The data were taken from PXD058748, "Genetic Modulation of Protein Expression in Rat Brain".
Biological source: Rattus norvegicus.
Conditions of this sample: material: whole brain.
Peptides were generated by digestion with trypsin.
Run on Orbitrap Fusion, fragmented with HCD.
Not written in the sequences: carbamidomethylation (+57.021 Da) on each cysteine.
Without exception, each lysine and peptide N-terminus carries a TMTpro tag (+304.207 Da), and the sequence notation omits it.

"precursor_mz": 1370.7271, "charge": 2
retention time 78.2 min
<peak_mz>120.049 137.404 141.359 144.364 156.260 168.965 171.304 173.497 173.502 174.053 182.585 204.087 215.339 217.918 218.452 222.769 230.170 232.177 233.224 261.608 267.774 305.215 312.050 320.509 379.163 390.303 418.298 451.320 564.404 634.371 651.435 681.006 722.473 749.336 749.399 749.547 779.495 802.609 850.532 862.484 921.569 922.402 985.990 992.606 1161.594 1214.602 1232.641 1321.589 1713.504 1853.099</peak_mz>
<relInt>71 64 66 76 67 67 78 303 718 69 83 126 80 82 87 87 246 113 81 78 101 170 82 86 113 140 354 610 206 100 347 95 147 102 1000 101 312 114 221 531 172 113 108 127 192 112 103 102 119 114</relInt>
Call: LSEDLPSDAETSAQAAAGASLK
Certainty: 99%
Next best: nothing close
Modified residues: only the fixed ones
Monoisotopic mass: 2739.4424 Da
Error: -1.0 ppm
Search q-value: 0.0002
Taxon: Rattus norvegicus
Measured neutral mass: 2739.440 Da
Stretches of unproven order: S2-E3, P6-D8, E10-Q14
Fragment ions:
305.215,cleaved tag
390.303,a1
418.298,b1
451.320,y1
564.404,y2
634.371,b3
651.435,y3
722.473,y4
749.399,b4
779.495,y5
850.532,y6
862.484,b5
921.569,y7
992.606,y8
1161.594,b8
1232.641,b9